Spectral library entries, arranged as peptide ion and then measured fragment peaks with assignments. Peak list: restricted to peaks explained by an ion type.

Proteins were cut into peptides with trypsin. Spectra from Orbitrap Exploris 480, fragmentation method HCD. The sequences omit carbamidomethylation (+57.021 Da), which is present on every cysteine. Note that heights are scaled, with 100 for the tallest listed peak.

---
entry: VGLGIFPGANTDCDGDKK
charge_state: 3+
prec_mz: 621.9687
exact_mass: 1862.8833
mz: [120.082,129.103,143.119,147.114,155.083,157.098,171.115,226.120,228.136,275.210,284.199,327.206,340.164,341.221,447.260,630.275,630.773,639.280,704.314,712.815,722.321,837.348,938.394,1052.441,1123.473,1180.498,1277.550]
relInt: [68,53,35,27,14,18,22,12,16,25,8,12,10,8,10,16,17,100,11,48,16,9,9,18,8,31,59]
ann: ["Imm-F","a2","internal-GL-CO","y1","internal-PG","b2","internal-GL","internal-PGA","internal-GLG","y2","internal-LGI","b4","internal-PGAN","internal-GLGI","y4","y12-H2O 2+","y12-NH3 2+","y12 2+","y6-H2O","y13 2+","y6","y7","y8","y9","y10","y11","y12"]
Conf.: 99%

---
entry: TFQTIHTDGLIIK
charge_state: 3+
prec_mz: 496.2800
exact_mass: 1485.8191
mz: [120.082,129.103,130.087,147.114,187.146,212.104,221.130,230.115,249.124,260.198,276.136,373.284,439.761,448.766,543.391,555.834,610.856,611.353,658.420,759.465,896.526,1009.608]
relInt: [37,16,18,30,4,6,100,4,8,16,5,3,4,15,6,4,9,18,4,14,13,5]
ann: ["Imm-F","y1-H2O","y1-NH3","y1","y3 2+","internal-QT-H2O","a2","internal-QT","b2","y2","internal-FQ","y3","y8-H2O 2+","y8 2+","y5","y10 2+","y11-H2O 2+","y11-NH3 2+","y6","y7","y8","y9"]
Conf.: 99%

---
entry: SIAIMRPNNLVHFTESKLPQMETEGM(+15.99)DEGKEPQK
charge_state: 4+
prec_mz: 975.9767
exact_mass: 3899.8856
mz: [129.103,173.130,201.125,226.120,272.162,372.226,555.812,673.877,686.388,747.412,815.433,862.458,898.085,905.973,925.408,959.987,960.236,960.489,970.023,971.733,971.983,997.531,1017.559,1026.561,1070.517,1110.617,1134.521,1181.694,1209.684,1263.561,1278.089,1364.607]
relInt: [15,44,20,39,14,100,16,59,17,31,18,16,15,12,27,29,74,66,42,38,56,19,37,45,13,20,24,16,81,14,15,14]
ann: ["y1-H2O","a2","b2","internal-PQ","b3","y3","b10 2+","b12 2+","y6","b13 2+","y7","b15 2+","y23 3+","b16 2+","y16 2+","p-CH4SO 4+","p-CH4SO 4+ M+1","p-CH4SO 4+ M+2","b17 2+","p-NH3 4+","p-NH3 4+ M+1","b9","b18-H2O 2+","b18 2+","y10-CH4SO","b10","y10","a11","b11","y11","y22 2+","y12"]
Conf.: 99%